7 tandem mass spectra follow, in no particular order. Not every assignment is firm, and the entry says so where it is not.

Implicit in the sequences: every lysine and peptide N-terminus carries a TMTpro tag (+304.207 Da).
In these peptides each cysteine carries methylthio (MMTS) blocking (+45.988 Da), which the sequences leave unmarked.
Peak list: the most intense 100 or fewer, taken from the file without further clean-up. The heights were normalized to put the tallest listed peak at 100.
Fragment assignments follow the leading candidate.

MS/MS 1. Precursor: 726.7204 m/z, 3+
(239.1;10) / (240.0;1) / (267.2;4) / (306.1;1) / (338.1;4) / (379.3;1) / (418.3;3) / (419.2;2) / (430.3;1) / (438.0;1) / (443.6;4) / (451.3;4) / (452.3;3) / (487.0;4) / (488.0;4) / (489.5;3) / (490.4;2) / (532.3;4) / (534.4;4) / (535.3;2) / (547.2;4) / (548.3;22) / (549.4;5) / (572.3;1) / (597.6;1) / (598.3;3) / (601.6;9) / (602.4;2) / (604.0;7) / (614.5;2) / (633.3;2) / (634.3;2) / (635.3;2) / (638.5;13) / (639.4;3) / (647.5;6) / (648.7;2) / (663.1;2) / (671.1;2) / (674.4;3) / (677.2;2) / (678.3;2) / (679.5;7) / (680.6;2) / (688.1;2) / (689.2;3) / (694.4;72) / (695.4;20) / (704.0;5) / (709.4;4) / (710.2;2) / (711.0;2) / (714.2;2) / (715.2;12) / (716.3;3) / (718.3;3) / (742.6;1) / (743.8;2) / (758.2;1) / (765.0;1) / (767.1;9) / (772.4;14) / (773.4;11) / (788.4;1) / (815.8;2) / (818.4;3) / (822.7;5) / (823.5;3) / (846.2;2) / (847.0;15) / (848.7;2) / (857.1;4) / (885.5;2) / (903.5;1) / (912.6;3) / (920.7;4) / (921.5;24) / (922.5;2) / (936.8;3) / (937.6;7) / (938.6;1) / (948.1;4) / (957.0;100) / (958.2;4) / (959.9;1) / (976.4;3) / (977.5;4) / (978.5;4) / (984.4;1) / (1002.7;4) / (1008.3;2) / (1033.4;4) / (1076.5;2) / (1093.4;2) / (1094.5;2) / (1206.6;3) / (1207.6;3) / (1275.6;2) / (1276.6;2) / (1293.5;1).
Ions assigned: {"418.3": "b1", "534.4": "y4", "535.3": "y4 M+1", "601.6": "b8²⁺", "633.3": "y5", "638.5": "y11²⁺", "674.4": "b3", "715.2": "b10-H2O²⁺ or y6-NH3", "885.5": "b5-H2O", "976.4": "y8"}
Shortlist:
- LQQTQAQ(+0.98)VDEVVDIMR (prob. 55%)

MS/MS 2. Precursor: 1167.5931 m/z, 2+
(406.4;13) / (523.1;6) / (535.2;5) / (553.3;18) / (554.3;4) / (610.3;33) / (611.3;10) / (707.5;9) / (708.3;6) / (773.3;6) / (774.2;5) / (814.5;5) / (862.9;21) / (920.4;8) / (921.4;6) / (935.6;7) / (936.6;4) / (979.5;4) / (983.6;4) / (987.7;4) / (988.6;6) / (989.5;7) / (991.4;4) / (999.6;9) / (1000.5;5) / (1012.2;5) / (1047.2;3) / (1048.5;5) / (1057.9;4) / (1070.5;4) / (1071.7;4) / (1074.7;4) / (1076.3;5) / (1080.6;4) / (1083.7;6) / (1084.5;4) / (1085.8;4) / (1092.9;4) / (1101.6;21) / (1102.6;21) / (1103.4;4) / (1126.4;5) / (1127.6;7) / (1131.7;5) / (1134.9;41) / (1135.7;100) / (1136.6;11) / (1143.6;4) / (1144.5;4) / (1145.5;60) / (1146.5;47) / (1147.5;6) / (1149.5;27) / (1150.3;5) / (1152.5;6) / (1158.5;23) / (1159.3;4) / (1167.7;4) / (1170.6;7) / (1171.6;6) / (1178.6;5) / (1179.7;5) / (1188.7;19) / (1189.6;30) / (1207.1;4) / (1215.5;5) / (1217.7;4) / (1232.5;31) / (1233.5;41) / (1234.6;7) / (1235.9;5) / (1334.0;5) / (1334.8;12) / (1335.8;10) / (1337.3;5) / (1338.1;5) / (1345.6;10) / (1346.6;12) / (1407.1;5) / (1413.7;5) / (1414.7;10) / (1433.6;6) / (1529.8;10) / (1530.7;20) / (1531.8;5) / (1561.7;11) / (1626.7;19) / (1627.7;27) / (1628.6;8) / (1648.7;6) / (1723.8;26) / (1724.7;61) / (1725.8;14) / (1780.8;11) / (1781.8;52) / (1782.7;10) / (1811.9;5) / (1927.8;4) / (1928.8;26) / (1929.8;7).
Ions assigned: {"406.4": "b1", "523.1": "y5", "535.2": "b2-H2O", "553.3": "b2", "554.3": "b2 M+1", "610.3": "b3", "611.3": "b3 M+1", "707.5": "b4", "773.3": "y7", "920.4": "y8", "921.4": "y8 M+1", "988.6": "b7", "991.4": "y9", "1048.5": "y10", "1101.6": "b8", "1145.5": "y11", "1146.5": "y11 M+1", "1170.6": "b9-H2O", "1188.7": "b9", "1215.5": "y12-NH3", "1232.5": "y12", "1345.6": "y13", "1413.7": "b12", "1414.7": "y14-H2O", "1529.8": "y15", "1626.7": "y16", "1723.8": "y17", "1780.8": "y18", "1927.8": "y19"}
Shortlist:
- TFGPPPSLSPGAFSYSSSSR with an M+1 precursor (prob. 99%)
Stretches of unproven order: P6-S7, S14-Y15, S16-R20

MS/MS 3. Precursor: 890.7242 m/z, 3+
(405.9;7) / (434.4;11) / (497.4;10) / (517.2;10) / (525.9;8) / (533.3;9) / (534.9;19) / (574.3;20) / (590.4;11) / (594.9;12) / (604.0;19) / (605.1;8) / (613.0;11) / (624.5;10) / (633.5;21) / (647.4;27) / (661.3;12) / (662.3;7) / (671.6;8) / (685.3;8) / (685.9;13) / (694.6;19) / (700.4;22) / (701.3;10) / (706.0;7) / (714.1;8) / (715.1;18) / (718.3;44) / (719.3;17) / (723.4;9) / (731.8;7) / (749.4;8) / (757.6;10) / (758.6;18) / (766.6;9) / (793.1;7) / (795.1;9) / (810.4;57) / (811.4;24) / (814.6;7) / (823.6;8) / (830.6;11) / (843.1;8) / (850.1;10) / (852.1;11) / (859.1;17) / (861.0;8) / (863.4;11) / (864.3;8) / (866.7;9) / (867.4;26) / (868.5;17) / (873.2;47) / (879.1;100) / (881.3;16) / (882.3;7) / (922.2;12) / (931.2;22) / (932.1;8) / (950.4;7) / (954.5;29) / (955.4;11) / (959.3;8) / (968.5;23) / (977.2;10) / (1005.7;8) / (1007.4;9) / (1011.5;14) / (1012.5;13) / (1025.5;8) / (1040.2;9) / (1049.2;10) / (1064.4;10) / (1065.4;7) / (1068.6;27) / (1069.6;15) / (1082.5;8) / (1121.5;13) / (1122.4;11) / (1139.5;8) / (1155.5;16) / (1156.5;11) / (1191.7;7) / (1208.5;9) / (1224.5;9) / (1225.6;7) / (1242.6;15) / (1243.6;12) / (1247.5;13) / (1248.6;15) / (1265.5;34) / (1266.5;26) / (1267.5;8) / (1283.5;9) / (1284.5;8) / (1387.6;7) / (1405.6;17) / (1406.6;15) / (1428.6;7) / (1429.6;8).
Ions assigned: {"517.2": "y7", "533.3": "b4", "574.3": "y8", "590.4": "b5", "633.5": "y17²⁺", "647.4": "b6", "661.3": "y9", "662.3": "y9 M+1", "700.4": "y10-H2O", "706.0": "y18-H2O²⁺", "715.1": "y18²⁺", "718.3": "y10", "719.3": "y10 M+1", "731.8": "b15²⁺", "749.4": "y19-H2O²⁺", "758.6": "y19²⁺", "766.6": "b16²⁺", "795.1": "b17²⁺", "810.4": "b7", "811.4": "b7 M+1", "814.6": "b18-H2O²⁺", "823.6": "b18²⁺", "830.6": "y21²⁺", "843.1": "b19-H2O²⁺", "852.1": "b19²⁺", "859.1": "y22²⁺", "863.4": "y11-H2O", "864.3": "y11-H2O M+1", "867.4": "b8", "868.5": "b8 M+1", "881.3": "y11", "882.3": "y11 M+1", "931.2": "y24²⁺", "950.4": "y12-H2O", "954.5": "b9", "955.4": "b9 M+1", "968.5": "y12", "1005.7": "b22²⁺", "1007.4": "y13-H2O", "1011.5": "b10", "1025.5": "y13", "1049.2": "b23²⁺", "1064.4": "y14-H2O", "1068.6": "b11", "1082.5": "y14", "1139.5": "y15", "1155.5": "b12", "1156.5": "b12 M+1", "1191.7": "b28²⁺", "1208.5": "y16", "1224.5": "b13-H2O", "1225.6": "b13-H2O M+1", "1242.6": "b13", "1243.6": "b13 M+1", "1248.6": "b30²⁺", "1265.5": "y17", "1266.5": "y17 M+1", "1387.6": "b14-H2O", "1405.6": "b14", "1406.6": "b14 M+1", "1428.6": "y18", "1429.6": "y18 M+1"}
Shortlist:
- GGGGGGYGSGGSSYGS(-18.01)GGGSYGSGGGGGGGR (prob. 80%)
- GGGGGGYGSGGSS(-18.01)YGSGGGSYGSGGGGGGGR (prob. 5%)
Too few site-determining ions to place the modification firmly.

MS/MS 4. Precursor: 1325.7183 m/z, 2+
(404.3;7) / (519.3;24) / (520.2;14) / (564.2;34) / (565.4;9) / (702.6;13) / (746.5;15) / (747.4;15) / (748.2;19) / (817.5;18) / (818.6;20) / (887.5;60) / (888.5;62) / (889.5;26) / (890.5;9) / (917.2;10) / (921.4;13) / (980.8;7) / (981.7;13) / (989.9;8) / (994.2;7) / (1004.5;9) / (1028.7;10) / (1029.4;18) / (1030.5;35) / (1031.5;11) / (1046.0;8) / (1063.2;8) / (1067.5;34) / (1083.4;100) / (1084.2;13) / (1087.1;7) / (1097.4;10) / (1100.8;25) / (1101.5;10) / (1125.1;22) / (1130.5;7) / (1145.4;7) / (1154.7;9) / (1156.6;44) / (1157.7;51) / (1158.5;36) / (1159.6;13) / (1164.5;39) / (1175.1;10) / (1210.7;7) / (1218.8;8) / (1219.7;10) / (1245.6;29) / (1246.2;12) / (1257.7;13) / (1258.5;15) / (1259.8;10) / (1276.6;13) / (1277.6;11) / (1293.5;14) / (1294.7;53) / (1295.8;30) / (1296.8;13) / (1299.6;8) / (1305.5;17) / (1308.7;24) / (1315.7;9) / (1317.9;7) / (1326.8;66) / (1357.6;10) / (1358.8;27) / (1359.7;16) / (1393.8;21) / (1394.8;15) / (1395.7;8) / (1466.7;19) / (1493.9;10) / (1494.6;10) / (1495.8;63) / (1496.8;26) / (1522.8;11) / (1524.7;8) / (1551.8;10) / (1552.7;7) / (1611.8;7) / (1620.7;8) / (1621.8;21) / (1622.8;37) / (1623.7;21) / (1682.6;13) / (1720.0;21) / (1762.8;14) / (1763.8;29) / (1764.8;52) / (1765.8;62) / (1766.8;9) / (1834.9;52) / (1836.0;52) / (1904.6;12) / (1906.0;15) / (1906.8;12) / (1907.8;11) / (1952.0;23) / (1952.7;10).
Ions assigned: {"404.3": "b1", "519.3": "b2", "564.2": "y2", "565.4": "y2 M+1", "746.5": "b4", "817.5": "b5", "887.5": "y4", "917.2": "y13²⁺", "1029.4": "b7", "1156.6": "y7", "1257.7": "b9", "1276.6": "y8-NH3", "1277.6": "y8-NH3 M+1", "1293.5": "y8", "1493.9": "b11", "1620.7": "y11", "1762.8": "b14"}
Shortlist:
- VDINAPDVEVHGPDWHLK with an M+1 precursor (prob. 55%)
- VDIN(+0.98)APDVEVHGPDWHLK (prob. 25%)
Either deamidation, or the instrument picked a heavier isotope.

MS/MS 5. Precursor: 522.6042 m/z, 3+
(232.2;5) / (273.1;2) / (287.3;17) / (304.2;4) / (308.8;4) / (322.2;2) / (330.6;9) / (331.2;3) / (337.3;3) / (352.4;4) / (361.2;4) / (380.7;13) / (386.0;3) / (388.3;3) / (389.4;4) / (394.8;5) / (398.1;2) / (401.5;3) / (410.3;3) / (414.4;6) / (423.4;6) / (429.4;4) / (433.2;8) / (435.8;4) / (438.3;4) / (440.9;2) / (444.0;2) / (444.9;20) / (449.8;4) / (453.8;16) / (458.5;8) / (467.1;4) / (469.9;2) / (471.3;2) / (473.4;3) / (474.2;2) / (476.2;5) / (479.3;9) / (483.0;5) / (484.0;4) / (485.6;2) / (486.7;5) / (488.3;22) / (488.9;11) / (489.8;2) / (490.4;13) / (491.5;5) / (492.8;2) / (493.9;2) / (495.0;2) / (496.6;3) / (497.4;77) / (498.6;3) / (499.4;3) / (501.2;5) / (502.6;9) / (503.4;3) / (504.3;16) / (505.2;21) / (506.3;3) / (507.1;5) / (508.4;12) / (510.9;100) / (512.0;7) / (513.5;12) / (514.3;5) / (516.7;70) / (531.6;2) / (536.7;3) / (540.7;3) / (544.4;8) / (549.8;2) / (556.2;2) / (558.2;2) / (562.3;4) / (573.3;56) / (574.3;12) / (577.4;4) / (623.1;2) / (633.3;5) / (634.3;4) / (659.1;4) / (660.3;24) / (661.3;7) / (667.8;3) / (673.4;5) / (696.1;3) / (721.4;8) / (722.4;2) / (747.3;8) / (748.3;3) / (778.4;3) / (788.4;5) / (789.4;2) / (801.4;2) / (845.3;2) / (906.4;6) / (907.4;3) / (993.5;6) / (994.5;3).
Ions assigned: {"232.2": "y2", "287.3": "y5²⁺", "330.6": "y6²⁺ or y10³⁺", "380.7": "b6-H2O²⁺", "433.2": "b1", "444.9": "b7-H2O²⁺", "453.8": "b7²⁺", "476.2": "y4", "488.3": "b8-H2O²⁺", "490.4": "b2", "491.5": "b2 M+1", "497.4": "b8²⁺", "516.7": "precursor-H2O³⁺", "573.3": "y5", "574.3": "y5 M+1", "577.4": "b3", "660.3": "y6", "661.3": "y6 M+1", "721.4": "b5", "722.4": "b5 M+1", "778.4": "b6", "788.4": "y7", "789.4": "y7 M+1", "845.3": "y8", "906.4": "b7", "907.4": "b7 M+1", "993.5": "b8", "994.5": "b8 M+1"}
Shortlist:
- QGSGSGQSPSR(+0.98)GR (prob. 85%)
Stretches of unproven order: G4-S5, S10-R11, G12-R13

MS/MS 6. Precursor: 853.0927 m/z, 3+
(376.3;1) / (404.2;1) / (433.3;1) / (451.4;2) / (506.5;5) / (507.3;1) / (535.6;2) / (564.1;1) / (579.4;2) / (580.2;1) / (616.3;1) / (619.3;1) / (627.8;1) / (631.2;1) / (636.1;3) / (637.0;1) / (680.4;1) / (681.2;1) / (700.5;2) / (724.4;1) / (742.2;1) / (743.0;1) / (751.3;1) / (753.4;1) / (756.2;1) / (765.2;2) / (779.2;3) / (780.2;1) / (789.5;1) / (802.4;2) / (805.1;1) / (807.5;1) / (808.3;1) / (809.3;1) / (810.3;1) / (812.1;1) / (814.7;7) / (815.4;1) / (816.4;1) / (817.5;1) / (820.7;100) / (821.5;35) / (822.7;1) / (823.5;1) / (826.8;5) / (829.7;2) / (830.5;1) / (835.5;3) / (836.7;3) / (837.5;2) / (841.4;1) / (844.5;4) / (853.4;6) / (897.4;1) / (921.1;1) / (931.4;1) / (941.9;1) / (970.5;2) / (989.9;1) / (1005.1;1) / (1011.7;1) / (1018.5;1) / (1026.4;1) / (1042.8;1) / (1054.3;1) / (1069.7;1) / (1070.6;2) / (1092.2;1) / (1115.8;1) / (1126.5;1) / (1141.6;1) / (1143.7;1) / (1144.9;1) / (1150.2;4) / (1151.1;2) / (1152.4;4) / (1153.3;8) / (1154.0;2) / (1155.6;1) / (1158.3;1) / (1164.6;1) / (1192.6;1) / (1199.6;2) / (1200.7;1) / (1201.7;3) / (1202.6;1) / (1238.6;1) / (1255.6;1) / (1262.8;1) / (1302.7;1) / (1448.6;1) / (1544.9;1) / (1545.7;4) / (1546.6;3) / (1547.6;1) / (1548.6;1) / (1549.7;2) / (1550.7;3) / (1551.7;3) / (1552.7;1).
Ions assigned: {"451.4": "y1", "820.7": "precursor-H3PO4³⁺"}
Shortlist:
- AGGEGGS(+79.97)EEEGSDKGAK (prob. 90%)
Stretches of unproven order: A1-A16

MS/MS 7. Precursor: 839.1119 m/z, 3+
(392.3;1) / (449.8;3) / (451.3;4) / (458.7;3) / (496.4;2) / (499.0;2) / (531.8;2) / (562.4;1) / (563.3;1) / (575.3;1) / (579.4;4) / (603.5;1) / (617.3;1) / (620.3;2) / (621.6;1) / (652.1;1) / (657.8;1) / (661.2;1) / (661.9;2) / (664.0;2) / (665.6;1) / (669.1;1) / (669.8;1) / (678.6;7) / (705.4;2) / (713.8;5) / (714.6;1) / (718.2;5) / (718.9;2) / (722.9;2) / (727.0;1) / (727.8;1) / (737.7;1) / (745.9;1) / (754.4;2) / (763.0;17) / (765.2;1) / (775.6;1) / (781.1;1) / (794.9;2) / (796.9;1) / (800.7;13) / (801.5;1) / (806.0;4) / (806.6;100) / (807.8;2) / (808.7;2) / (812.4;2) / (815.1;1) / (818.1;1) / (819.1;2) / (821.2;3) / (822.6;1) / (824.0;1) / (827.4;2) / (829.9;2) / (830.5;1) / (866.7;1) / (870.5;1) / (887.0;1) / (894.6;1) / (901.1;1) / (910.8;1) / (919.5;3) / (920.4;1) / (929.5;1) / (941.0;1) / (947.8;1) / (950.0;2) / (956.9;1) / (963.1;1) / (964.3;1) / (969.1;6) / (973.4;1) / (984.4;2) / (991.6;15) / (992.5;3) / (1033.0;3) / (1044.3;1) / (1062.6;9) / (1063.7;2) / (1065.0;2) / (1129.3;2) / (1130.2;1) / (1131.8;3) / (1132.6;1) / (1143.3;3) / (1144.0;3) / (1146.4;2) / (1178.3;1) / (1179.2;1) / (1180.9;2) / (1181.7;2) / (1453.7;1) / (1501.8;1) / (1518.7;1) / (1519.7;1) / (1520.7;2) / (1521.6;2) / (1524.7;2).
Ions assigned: {"449.8": "b5-H3PO4²⁺", "451.3": "y1", "579.4": "y2", "713.8": "b10-H3PO4²⁺", "806.0": "b12-H3PO4²⁺", "806.6": "precursor-H3PO4³⁺", "919.5": "b13²⁺", "969.1": "b14²⁺", "991.6": "y6", "992.5": "y6 M+1", "1033.0": "b15²⁺", "1062.6": "y7", "1063.7": "y7 M+1"}
Shortlist:
- RRPS(+79.97)DENTIAPSEVQK (prob. 55%)
- RRPSDENT(+79.97)IAPSEVQK (prob. 25%)
Too few site-determining ions to place the modification firmly.

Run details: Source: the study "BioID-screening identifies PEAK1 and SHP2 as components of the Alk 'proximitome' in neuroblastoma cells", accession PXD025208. Sample origin: Homo sapiens. The study used BioID proximity labelling to identify proteins near the receptor tyrosine kinase ALK in neuroblastoma cells. Cells expressing inducible ALK-BirA* fusions were stimulated with ALKAL ligands with or without the ALK inhibitor lorlatinib. Biotinylated proteins were pulled down and quantified by TMT multiplexing. Sample conditions: strain: neuroblastoma cell line expressing inducible ALK-BirA*; material: cells; extract: streptavidin pull-down of biotinylated proteins. The protease here was trypsin. The instrument in this experiment was Orbitrap Fusion Lumos; ions were fragmented by CID. MS2 resolution: low (0.5 m/z tolerance).